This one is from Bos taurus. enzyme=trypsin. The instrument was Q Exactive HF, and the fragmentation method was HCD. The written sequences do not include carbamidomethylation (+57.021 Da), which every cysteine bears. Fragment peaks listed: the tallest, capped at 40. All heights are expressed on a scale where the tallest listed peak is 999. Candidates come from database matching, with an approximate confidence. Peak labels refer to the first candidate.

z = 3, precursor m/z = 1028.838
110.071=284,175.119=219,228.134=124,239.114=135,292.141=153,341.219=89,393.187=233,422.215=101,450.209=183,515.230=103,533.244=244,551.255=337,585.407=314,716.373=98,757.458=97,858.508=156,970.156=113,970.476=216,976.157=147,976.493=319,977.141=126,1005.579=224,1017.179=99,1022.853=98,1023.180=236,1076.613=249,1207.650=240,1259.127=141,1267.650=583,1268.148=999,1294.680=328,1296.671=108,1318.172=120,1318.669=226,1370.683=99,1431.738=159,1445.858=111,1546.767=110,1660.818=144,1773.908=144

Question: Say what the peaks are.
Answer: 110.071 H immonium, 175.119 y1, 228.134 a3, 239.114 internal-HT, 292.141 internal-PGH, 393.187 internal-PGHT, 422.215 a5, 450.209 b5, 515.230 internal-PGCVT, 533.244 b11^2, 551.255 b6, 585.407 y5, 716.373 y13^2, 757.458 y7, 858.508 y8, 976.157 y27^3, 976.493 y27^3 iso1, 1005.579 y9, 1022.853 p-H2O^3, 1023.180 p-NH3^3, 1076.613 y10, 1207.650 y11, 1259.127 y23-NH3^2, 1267.650 y23^2, 1268.148 y23^2 iso1, 1294.680 y12, 1318.172 y24^2, 1318.669 y24^2 iso1, 1431.738 y13, 1546.767 y14, 1660.818 y15, 1773.908 y16

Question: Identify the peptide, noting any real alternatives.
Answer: ASPGHTPGCVTFVLNDHSMAFTGDALLIR 0.99